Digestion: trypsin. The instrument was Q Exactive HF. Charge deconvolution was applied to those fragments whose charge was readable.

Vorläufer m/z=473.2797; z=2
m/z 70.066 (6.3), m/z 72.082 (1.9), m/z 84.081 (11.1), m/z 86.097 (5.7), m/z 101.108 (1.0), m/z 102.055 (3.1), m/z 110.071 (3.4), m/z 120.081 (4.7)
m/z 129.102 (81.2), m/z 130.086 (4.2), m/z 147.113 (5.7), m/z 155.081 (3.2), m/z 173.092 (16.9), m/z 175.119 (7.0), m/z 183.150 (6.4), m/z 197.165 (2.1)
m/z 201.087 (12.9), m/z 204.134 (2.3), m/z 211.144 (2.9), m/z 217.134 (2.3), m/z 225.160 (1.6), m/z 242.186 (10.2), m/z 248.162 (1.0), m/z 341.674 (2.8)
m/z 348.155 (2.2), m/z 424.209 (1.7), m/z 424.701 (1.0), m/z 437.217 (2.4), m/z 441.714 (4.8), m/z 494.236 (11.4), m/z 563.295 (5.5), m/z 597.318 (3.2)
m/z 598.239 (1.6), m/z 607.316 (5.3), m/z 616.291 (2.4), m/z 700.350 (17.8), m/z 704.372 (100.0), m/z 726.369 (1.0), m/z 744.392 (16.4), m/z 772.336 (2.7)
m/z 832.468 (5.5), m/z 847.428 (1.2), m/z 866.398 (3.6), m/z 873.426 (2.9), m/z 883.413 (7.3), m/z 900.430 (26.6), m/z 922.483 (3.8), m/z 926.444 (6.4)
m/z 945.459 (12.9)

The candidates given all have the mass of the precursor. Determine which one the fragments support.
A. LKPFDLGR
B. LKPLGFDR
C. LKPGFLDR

Final answer: B, LKPLGFDR. In terms of matched b and y ions, the counts are 5 for A, 7 for B and 5 for C.

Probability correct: 99%
Annotation: 175.12 -> y(1) | 437.22 -> y(3) | 494.24 -> y(4) | 607.32 -> y(5) | 704.37 -> y(6) | 832.47 -> y(7) | 242.19 -> b(2) | 225.16 -> b(2)-17 | 70.07 -> immonium P | 84.08 -> immonium K-17 | 86.10 -> immonium L/I | 101.11 -> immonium K | 120.08 -> immonium F